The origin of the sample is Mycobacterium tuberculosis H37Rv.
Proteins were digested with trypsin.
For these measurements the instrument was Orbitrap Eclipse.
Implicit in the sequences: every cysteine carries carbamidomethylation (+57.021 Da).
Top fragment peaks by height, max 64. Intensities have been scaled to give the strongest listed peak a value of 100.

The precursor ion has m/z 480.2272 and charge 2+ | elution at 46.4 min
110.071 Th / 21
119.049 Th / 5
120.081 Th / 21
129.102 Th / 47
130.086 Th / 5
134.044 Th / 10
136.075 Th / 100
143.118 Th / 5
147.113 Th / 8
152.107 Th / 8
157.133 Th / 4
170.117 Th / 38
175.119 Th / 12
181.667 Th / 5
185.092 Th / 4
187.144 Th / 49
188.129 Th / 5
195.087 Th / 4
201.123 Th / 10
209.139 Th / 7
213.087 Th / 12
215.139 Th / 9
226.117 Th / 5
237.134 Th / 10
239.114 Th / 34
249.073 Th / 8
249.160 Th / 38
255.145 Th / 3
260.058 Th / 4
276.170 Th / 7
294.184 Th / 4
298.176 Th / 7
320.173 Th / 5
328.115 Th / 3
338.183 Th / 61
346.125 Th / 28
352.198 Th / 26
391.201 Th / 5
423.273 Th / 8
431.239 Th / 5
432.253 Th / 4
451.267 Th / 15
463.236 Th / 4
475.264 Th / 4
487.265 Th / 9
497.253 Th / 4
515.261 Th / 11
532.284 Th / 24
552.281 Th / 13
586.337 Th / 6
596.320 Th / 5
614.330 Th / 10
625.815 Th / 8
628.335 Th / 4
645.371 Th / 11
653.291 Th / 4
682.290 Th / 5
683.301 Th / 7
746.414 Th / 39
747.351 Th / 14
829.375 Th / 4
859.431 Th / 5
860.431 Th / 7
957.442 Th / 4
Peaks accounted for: y1+ +D 134.044 | y2+ +D 249.073 | y3+ +P 346.125 | y6+ +THV 683.301 | b4+ 515.261 | b5+ +V 614.330 | y3-H2O+ 328.115 | b4-H2O+ 497.253 | b5-H2O+ 596.320 | a2+ 249.160 | a4+ 487.265 | a5+ 586.337 | THV-H2O internal 320.173 | THV internal 338.183 | LTH internal 352.198 | LTHV internal 451.267 | imm(H) 110.071 | imm(Y) 136.075
Top candidate: YLTHVPDD, 98%
PTMs: none
Calculated mass: 958.4396 Da
Precursor error: +0.2 ppm
Cleavages seen: 5 of 7
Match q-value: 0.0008
Taxon: Mycobacterium tuberculosis
Precursor neutral mass: 958.440 Da
Another precursor seems to contribute: TITIGAAGTR, 2+, precursor 480.78. Ions: y1+ 175.119 | b2+ 215.139 | y5+ 475.264 | y6+ 532.284 | y7+ 645.371 | y8+ 746.414